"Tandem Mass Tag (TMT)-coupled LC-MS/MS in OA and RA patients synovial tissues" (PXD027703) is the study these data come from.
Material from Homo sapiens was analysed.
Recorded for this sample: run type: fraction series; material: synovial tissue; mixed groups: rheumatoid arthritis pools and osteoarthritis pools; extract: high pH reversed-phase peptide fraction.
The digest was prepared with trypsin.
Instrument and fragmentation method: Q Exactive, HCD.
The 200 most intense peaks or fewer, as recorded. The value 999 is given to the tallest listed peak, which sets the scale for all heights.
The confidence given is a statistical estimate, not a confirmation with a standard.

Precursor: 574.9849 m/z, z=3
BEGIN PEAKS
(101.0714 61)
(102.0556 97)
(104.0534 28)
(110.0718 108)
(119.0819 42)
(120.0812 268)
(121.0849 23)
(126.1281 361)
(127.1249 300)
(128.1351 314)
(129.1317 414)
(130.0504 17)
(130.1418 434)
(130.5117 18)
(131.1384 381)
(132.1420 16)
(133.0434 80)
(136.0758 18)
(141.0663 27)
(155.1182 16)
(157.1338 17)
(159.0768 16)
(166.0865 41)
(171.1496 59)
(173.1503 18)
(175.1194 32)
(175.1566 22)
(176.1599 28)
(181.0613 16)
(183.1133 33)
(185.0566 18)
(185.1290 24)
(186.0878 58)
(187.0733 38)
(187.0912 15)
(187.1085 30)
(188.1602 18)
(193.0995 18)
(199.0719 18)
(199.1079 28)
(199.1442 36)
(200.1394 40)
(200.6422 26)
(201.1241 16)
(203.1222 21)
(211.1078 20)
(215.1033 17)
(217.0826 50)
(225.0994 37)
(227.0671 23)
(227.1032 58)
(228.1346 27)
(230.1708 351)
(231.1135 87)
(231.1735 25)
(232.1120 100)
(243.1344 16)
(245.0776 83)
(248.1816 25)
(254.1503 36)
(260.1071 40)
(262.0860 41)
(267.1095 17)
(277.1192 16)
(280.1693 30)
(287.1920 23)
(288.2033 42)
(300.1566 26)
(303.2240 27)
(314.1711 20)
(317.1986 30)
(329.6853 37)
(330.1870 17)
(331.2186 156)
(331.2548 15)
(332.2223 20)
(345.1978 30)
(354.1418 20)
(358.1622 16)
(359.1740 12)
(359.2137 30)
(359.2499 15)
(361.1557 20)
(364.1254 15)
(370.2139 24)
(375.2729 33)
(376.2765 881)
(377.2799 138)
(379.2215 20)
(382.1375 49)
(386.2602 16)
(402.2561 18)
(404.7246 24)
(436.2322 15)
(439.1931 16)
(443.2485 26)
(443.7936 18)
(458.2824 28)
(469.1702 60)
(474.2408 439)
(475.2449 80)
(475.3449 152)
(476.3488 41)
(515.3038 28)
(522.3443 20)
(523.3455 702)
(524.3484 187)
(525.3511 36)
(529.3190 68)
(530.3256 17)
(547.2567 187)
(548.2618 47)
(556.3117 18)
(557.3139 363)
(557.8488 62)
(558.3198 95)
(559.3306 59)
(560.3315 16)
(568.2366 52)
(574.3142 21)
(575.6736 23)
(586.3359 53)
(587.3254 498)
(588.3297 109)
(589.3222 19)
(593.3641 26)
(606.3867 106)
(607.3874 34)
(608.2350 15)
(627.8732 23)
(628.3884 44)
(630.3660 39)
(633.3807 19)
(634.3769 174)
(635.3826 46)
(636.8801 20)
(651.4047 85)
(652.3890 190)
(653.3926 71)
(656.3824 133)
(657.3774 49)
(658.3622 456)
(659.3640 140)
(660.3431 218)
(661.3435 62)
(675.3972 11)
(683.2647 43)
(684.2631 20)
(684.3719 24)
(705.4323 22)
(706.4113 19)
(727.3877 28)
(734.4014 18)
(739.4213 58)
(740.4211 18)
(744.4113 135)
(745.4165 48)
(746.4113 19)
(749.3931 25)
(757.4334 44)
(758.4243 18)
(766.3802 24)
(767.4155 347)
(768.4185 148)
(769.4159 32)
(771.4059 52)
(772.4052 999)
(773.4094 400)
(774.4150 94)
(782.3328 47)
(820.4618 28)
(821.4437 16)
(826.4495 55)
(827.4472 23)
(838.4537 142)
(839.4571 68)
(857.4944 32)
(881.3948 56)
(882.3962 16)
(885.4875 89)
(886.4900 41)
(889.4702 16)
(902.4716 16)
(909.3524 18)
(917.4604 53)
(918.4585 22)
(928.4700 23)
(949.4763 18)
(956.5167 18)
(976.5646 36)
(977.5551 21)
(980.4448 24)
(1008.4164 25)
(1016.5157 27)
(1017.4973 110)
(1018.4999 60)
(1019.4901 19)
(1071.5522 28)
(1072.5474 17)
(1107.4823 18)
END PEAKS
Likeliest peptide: (tmt)-EDIANLADEFK(tmt) (99%)
Modified residues: a TMT 6/10/11-plex tag on the N-terminus and a TMT 6/10/11-plex tag on K11; Calculated monoisotopic mass: 1721.9242 Da; Cleavages seen: 10 of 10; Protein: Aconitate hydratase, mitochondrial (ACO2, Q99798); Position in protein: 313-323; Protein's organism: Homo sapiens; Order not shown by the fragments: none
Fragment annotation:
| m/z | ion |
|---|---|
| 772.4052 | b5 |
| 376.2765 | y1 |
| 523.3455 | y2 |
| 587.3254 | b3 |
| 658.3622 | b4 |
| 474.2408 | b2 |
| 130.1418 | tag reporter |
| 129.1317 | tag reporter |
| 773.4094 | b5 13C |
| 131.1384 | tag reporter |
| 126.1281 | tag reporter |
| 230.1708 | whole tag |
| 767.4155 | y4 |
| 128.1351 | tag reporter |
| 127.1249 | tag reporter |
| 120.0812 | immonium F |
| 652.3890 | y3 |
| 524.3484 | y2 13C |
| 634.3769 | y3-H2O |
| 331.2186 | a1 |
| 768.4185 | y4 13C |
| 838.4537 | y5 |
| 659.3640 | b4 13C |
| 377.2799 | y1 13C |
| 744.4113 | a5 |
| 588.3297 | b3 13C |
| 102.0556 | immonium E |
| 774.4150 | b5 13C2 |
| 885.4875 | b6 |
| 245.0776 | internal DE |
| 475.2449 | b2 13C |
| 653.3926 | y3 13C |
| 839.4571 | y5 13C |
| 559.3306 | a3 |
| 186.0878 | internal AN |
| 217.0826 | internal DE-CO |
| 745.4165 | a5 13C |
| 635.3826 | y3-H2O 13C |
| 886.4900 | b6 13C |
| 200.1394 | internal NL-CO |
| 630.3660 | a4 |
| 187.0733 | internal AD |
| 525.3511 | y2 13C2 |
| 769.4159 | y4 13C2 |
| 857.4944 | a6 |
| 359.2137 | b1 |
| 1071.5522 | b8 |
| 228.1346 | internal NL |
| 300.1566 | internal DIA |
| 231.1735 | whole tag 13C |
| 185.1290 | internal IA |
| 121.0849 | immonium F 13C |
| 227.0671 | internal DE-H2O |
| 332.2223 | a1 13C |
| 1072.5474 | b8 13C |
| 157.1338 | internal IA-CO |
| 277.1192 | internal EF |
| 560.3315 | a3 13C |
| 159.0768 | internal AD-CO |
| 132.1420 | tag reporter 13C |
| 359.2499 | y1-NH3 |
| 187.0912 | internal AN 13C |